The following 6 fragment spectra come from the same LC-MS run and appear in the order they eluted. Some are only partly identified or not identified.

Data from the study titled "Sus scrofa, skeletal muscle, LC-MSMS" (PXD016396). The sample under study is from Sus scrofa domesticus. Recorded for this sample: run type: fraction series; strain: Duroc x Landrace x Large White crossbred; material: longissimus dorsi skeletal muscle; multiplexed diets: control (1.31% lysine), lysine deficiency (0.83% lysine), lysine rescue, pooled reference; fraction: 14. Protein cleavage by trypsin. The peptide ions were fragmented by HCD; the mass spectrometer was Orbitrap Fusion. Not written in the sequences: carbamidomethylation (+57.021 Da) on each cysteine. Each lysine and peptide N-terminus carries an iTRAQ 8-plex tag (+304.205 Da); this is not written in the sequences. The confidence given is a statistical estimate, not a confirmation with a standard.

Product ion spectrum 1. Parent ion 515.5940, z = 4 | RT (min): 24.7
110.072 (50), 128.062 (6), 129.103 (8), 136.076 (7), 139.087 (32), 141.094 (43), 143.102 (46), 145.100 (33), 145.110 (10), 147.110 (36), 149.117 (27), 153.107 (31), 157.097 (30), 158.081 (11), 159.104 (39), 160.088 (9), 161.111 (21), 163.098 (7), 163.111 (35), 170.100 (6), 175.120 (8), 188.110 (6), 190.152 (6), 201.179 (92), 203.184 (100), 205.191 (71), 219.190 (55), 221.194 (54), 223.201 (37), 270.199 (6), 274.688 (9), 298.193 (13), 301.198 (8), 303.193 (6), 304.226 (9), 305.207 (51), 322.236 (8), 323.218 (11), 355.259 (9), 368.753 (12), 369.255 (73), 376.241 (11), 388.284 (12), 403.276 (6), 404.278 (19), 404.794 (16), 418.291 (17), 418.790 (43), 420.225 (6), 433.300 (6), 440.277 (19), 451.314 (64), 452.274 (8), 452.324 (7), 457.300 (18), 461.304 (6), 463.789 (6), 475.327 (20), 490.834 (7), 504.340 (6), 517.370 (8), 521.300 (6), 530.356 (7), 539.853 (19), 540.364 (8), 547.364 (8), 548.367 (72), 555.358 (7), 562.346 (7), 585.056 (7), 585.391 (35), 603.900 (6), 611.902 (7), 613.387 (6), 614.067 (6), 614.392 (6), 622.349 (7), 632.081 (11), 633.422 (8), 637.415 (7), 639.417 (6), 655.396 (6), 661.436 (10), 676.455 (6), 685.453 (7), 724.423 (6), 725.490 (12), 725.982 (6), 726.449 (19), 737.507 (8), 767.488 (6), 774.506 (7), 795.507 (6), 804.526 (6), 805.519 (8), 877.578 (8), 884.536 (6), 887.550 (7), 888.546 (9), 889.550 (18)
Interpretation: KVIEKPK selected as M+1
Match probability: 0.99
Competing matches: none in contention
PTMs: only the fixed ones; Bonds covered: 6 of 6; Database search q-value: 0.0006; Order taken from the database: none
Peak annotations:
451.314	y1
548.367	y2
274.688	y2++
490.834	y3++
555.358	y4++
611.902	y5++
661.436	y6++
737.507	b1
369.255	b1++
418.790	b2++
475.327	b3++
539.853	b4++
504.340	b5+++
804.526	b6++
530.356	y2-H2O
795.507	b6-H2O++
305.207	intact tag

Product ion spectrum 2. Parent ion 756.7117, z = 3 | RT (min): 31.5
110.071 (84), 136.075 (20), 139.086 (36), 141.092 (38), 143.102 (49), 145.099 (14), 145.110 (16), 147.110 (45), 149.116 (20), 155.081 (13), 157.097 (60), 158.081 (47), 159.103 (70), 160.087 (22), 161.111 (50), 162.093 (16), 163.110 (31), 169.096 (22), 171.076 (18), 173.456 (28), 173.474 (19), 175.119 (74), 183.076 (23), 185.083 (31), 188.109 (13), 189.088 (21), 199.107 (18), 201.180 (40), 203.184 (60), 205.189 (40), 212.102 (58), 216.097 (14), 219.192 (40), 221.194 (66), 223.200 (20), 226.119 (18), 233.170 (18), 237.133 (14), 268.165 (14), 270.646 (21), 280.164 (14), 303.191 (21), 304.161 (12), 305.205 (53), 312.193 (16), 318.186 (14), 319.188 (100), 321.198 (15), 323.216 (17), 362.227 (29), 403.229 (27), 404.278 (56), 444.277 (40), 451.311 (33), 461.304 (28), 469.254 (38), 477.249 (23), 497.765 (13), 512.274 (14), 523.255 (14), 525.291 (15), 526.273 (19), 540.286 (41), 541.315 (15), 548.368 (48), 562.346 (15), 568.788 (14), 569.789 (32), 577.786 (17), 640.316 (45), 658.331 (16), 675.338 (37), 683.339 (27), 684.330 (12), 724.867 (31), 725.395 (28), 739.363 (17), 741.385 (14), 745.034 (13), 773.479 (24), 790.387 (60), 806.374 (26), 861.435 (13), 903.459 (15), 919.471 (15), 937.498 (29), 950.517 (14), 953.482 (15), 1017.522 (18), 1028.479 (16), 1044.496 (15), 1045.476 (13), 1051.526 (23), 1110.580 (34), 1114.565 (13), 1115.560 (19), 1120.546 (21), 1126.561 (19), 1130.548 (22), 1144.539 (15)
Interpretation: RPTYDGGSP(+15.99)NLSYHVER
Match probability: 0.70
Competing matches: none in contention
Peak annotations:
175.119	y1
304.161	y2
403.229	y3
540.286	y4
270.646	y4++
790.387	y6
903.459	y7
1017.522	y8
1130.548	y9
937.498	b5
469.254	b5++
497.765	b6++
1051.526	b7
526.273	b7++
569.789	b8++
683.339	b10++
523.255	y4-NH3
110.071	H immonium
136.075	Y immonium

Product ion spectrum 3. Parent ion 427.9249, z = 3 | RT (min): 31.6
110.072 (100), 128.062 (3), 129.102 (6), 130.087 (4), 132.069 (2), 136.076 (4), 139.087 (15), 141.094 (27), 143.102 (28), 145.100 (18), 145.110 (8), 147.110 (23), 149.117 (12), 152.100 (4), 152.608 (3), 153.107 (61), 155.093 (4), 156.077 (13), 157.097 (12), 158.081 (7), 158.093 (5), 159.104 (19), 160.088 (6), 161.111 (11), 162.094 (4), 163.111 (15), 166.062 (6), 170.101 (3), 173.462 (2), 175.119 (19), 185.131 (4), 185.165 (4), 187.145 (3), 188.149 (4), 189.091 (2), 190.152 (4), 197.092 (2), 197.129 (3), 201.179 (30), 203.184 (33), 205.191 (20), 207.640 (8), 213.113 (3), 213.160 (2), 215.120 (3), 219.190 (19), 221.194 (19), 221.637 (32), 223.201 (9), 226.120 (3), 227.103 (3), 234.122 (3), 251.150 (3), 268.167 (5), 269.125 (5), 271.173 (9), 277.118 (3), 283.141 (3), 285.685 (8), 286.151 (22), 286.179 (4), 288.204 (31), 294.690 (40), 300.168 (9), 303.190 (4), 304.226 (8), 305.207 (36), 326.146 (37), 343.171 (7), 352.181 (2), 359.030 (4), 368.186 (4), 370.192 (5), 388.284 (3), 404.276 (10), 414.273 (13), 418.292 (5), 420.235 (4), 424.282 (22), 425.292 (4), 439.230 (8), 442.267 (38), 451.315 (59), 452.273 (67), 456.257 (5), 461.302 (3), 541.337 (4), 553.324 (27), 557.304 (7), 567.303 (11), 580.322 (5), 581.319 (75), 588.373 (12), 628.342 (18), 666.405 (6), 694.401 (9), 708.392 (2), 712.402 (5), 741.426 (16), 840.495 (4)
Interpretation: HVLATLGE(-18.01)R
Match probability: 0.90
Competing matches: none in contention
PTMs: dehydration on E8; Bonds covered: 8 of 8; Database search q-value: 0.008; Order taken from the database: none
Peak annotations:
175.119	y1
286.151	y2
343.171	y3
456.257	y4
557.304	y5
628.342	y6
741.426	y7
840.495	y8
442.267	b1
221.637	b1++
541.337	b2
271.173	b2++
158.093	y1-NH3
269.125	y2-NH3
326.146	y3-NH3
439.230	y4-NH3
414.273	a1
110.072	H immonium

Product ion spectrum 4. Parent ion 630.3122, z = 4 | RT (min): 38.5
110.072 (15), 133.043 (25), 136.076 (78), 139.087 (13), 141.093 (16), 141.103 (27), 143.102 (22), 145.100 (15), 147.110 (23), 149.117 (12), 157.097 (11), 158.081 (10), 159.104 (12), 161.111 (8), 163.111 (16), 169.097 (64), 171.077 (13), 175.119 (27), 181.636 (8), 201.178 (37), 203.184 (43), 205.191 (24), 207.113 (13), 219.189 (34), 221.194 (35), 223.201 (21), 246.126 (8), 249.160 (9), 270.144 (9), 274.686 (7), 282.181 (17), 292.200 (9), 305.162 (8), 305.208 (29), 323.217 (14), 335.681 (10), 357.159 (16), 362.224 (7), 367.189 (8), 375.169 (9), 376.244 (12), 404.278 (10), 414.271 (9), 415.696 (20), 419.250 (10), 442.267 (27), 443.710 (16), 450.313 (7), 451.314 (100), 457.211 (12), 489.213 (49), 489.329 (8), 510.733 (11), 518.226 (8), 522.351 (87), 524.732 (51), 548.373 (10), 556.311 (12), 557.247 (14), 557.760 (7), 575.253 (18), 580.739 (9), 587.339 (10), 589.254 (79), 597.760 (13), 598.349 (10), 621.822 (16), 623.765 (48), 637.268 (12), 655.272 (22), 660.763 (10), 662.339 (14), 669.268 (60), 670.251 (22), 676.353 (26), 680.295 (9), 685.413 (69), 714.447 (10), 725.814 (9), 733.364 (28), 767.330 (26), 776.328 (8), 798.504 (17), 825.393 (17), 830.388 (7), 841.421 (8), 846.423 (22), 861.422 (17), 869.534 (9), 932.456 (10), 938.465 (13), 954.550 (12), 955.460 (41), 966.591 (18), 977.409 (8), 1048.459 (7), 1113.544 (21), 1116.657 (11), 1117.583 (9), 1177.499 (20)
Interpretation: HNNCM(+15.99)AECLTPAIYAK selected as M+1
Match probability: 0.99
Competing matches: none in contention
PTMs: oxidation on M5; Bonds covered: 15 of 15; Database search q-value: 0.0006; Order taken from the database: none
Peak annotations:
451.314	y1
522.351	y2
685.413	y3
798.504	y4
869.534	y5
966.591	y6
442.267	b1
556.311	b2
335.681	b3++
830.388	b4
415.696	b4++
977.409	b5
489.213	b5++
1048.459	b6
524.732	b6++
1177.499	b7
589.254	b7++
669.268	b8++
725.814	b9++
776.328	b10++
270.144	b2-NH3++
580.739	b7-NH3++
660.763	b8-NH3++
767.330	b10-H2O++
414.271	a1
282.181	internal PAI
357.159	internal CLT-H2O
375.169	internal CLT
110.072	H immonium
133.043	C(cam) immonium
136.076	Y immonium

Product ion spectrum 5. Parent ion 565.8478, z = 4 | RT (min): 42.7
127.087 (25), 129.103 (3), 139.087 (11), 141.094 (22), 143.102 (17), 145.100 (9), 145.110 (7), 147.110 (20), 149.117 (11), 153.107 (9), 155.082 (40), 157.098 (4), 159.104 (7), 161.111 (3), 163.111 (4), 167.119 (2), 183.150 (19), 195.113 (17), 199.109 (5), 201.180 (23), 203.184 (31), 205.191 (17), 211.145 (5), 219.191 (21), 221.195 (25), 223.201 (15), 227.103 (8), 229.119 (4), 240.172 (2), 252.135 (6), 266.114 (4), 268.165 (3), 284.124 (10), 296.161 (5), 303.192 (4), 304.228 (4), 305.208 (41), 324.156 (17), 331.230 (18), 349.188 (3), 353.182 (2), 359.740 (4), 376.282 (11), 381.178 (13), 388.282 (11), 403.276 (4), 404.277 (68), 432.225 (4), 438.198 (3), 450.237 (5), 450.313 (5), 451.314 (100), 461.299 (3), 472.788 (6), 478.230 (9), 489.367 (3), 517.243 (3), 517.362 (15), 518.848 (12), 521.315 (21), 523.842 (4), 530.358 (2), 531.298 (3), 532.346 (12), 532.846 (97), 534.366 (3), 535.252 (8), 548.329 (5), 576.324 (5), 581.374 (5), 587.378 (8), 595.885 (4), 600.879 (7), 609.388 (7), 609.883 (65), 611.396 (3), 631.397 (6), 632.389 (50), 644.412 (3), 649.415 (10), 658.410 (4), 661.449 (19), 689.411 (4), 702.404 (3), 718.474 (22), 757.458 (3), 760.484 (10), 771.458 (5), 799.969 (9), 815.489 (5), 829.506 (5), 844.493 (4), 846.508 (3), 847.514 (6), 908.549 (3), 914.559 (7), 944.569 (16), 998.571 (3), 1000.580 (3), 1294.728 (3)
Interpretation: VLDKPGPPEGPLK selected as M+1
Match probability: 0.99
Competing matches: none in contention
PTMs: only the fixed ones; Bonds covered: 11 of 12; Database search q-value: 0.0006; Order taken from the database: P11-L12
Peak annotations:
451.314	y1
661.449	y3
331.230	y3++
718.474	y4
359.740	y4++
847.514	y5
944.569	y6
472.788	y6++
521.315	y7++
404.277	b1
517.362	b2
632.389	b3
532.846	b4++
581.374	b5++
609.883	b6++
658.410	b7++
771.458	b9++
799.969	b10++
829.506	y5-H2O
523.842	b4-H2O++
600.879	b6-H2O++
376.282	a1
489.367	a2
127.087	internal PG-CO
155.082	internal PG
167.119	internal PP-CO
183.150	internal PL-CO
195.113	internal PP
199.109	internal PE-CO
211.145	internal PL
227.103	internal PE
229.119	internal LD
252.135	internal PGP
266.114	internal PEG-H2O
268.165	internal GPL
284.124	internal PEG
324.156	internal PPE
349.188	internal PGPP
381.178	internal GPPE
478.230	internal PGPPE
530.358	internal KP
535.252	internal PGPPEG
548.329	internal DK
587.378	internal KPG
702.404	internal DKPG

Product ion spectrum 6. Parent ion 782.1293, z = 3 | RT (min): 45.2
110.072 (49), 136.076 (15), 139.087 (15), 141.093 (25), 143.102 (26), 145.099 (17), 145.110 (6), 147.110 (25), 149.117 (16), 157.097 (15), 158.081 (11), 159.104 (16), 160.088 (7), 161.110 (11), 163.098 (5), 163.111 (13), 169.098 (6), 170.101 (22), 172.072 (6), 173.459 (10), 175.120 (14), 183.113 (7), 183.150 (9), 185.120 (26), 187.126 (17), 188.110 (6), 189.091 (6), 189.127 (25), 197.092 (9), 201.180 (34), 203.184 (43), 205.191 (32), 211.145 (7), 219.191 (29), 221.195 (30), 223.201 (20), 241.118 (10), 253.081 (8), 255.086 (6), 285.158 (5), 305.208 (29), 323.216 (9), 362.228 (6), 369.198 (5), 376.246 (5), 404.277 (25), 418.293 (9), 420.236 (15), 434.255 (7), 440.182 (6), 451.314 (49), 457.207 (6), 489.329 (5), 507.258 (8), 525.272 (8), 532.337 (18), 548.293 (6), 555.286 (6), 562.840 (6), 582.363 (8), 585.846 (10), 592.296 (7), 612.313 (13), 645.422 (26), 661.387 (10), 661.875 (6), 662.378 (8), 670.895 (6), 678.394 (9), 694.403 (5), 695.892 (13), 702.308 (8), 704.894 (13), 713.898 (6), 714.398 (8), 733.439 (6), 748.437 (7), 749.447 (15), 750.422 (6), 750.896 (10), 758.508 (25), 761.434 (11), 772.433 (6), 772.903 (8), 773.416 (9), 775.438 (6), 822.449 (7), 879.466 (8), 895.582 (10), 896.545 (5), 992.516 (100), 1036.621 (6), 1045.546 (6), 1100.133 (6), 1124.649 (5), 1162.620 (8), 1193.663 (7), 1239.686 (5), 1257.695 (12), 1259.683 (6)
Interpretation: VQLLHTQNTSLIHTK selected as M+3
Match probability: 0.80
Competing matches: VQLLHTQN(+0.98)TSLIHTK selected as M+2, 0.15
Peak annotations for the leading candidate:
451.314	y1
404.277	b1
532.337	b2
645.422	b3
758.508	b4
895.582	b5
562.840	b7++
713.898	b10++
661.387	b9-H2O++
661.875	b9-NH3++
704.894	b10-H2O++
761.434	b11-H2O++
110.072	H immonium
662.378	b9-NH3++ iso1
714.398	b10++ iso1